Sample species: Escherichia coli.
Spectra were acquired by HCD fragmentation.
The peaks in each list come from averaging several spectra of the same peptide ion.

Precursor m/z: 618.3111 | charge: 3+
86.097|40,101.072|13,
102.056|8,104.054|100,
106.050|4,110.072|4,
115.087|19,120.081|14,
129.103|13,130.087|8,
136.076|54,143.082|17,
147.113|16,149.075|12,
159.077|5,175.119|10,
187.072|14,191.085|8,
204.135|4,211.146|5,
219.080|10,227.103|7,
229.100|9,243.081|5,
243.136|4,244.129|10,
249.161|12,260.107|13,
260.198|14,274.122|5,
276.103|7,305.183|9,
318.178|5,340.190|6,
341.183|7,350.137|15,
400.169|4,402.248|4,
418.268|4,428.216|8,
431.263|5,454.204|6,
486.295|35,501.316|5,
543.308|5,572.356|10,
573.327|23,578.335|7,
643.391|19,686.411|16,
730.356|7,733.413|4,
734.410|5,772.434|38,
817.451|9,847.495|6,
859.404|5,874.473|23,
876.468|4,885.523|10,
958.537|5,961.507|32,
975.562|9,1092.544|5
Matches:
1) EADRYIEQGNVFLNGK (0.90)
PTMs: none; Molecular formula: C81H125N23O27; Bonds covered: 5 of 15; From protein: Dual-specificity RNA pseudouridine synthase RluF (rluF, P32684); Location: 23-38; Species: Escherichia coli; Residues whose order the peaks leave open: E1-V11
Interpreted peaks: 86.097: L/I immonium, 101.072: Q immonium, 102.056: a1, 120.081: F immonium, 129.103: y1-H2O, 130.087: y1-NH3, 136.076: Y immonium, 147.113: y1, 204.135: y2, 318.178: y3, 428.216: int IEQG, 431.263: y4, 454.204: b4-H2O, 578.335: y5, 730.356: b6-H2O, 859.404: b7-H2O